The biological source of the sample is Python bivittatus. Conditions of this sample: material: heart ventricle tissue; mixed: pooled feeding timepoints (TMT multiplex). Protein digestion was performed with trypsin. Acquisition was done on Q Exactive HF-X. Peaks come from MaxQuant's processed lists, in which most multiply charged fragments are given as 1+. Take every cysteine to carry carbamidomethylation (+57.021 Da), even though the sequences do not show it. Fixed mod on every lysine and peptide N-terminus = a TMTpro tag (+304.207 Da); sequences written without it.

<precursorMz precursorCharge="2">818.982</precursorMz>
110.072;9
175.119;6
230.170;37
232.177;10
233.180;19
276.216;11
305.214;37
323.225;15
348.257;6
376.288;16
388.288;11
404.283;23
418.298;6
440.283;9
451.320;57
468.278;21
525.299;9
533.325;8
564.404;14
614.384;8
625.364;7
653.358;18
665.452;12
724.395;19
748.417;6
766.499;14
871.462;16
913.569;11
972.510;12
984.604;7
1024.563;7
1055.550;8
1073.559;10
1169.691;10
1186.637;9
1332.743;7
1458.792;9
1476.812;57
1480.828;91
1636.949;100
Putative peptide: YGQAFTTLK (high)
Intensity explained: 53%
Source protein: D-aspartate oxidase (DDO, A0A9F2WBY0)
Position in protein: 132-140
Organism: Python bivittatus
What each peak is: 451.320: y1 | 564.404: y2 | 665.452: y3 | 766.499: y4 | 913.569: y5 | 984.604: y6 | 1169.691: y8 | 468.278: b1 | 525.299: b2 | 653.358: b3 | 724.395: b4 | 871.462: b5 | 972.510: b6 | 1073.559: b7 | 1186.637: b8 | 1055.550: b7-18 | 440.283: a1 | 625.364: a3 | 1636.949: precursor | 305.214: cleaved tag